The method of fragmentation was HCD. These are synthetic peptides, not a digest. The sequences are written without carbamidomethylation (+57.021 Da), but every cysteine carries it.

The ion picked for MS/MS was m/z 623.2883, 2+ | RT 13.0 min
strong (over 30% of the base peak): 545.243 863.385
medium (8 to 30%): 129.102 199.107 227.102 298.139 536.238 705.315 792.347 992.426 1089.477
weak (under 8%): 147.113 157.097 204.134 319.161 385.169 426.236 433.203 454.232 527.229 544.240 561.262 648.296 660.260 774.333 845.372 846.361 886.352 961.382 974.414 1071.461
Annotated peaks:
147.113 → y(1)
204.134 → y(2)
319.161 → y(3)
433.203 → y(4)
561.262 → y(5)
648.296 → y(6)
705.315 → y(7)
792.347 → y(8)
863.385 → y(9)
992.426 → y(10)
1089.477 → y(11)
545.243 → y(11)^2
157.097 → b(2)
454.232 → b(5)
544.240 → y(5)-NH3
774.333 → y(8)-H2O
845.372 → y(9)-H2O
846.361 → y(9)-NH3
974.414 → y(10)-H2O
1071.461 → y(11)-H2O
536.238 → y(11)-H2O^2
129.102 → a(2)
426.236 → a(5)
199.107 → internal PE-CO
227.102 → internal PE
298.139 → internal PEA
385.169 → internal PEAS
Proposed sequence: GVPEASGSQNDGK (0.99)
Modifications: none
Elemental formula: C49H80N16O22
Intensity explained: 97%
Cleavages seen: 11 of 12
Precursor neutral mass: 1244.562 Da
Residues whose order the peaks leave open: G1-V2